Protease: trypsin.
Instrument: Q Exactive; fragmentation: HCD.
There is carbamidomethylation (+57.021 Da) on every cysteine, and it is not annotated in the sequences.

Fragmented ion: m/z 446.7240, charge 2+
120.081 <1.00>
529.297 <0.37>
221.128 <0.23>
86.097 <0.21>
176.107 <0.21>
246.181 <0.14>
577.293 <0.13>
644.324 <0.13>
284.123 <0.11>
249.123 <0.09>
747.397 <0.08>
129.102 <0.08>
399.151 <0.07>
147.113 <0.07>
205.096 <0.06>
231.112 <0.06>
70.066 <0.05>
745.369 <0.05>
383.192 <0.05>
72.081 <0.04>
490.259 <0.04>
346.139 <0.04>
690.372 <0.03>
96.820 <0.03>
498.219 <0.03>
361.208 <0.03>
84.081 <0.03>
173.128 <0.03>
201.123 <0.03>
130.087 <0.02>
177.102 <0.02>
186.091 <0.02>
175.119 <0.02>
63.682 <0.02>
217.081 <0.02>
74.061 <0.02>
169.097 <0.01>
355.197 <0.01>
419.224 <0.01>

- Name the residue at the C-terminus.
  K, that is, lysine.

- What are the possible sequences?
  {"FTDPADVK": "99%"}

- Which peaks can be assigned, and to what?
  147.11 = y1 +K, 246.18 = y2 +V, 361.21 = y3 +D, 529.30 = y5 +PA, 644.32 = y6 +D, 745.37 = y7 +T, 249.12 = b2 +FT, 129.10 = y1-H2O, 130.09 = y1-NH3, 231.11 = b2-H2O, 346.14 = b3-H2O, 221.13 = a2, 169.10 = int. PA, 217.08 = int. TD, 284.12 = int. DPA, 383.19 = int. PADV, 399.15 = int. DPAD, 70.07 = P immonium, 72.08 = V immonium, 74.06 = T immonium, 84.08 = K-NH3 immonium, 120.08 = F immonium

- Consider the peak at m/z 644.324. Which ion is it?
  That's y6 at m/z 644.324, in other words the last 6 residues (DPADVK), charge 1+.

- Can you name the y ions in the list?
  y1, y2, y3, y5, y6 and y7.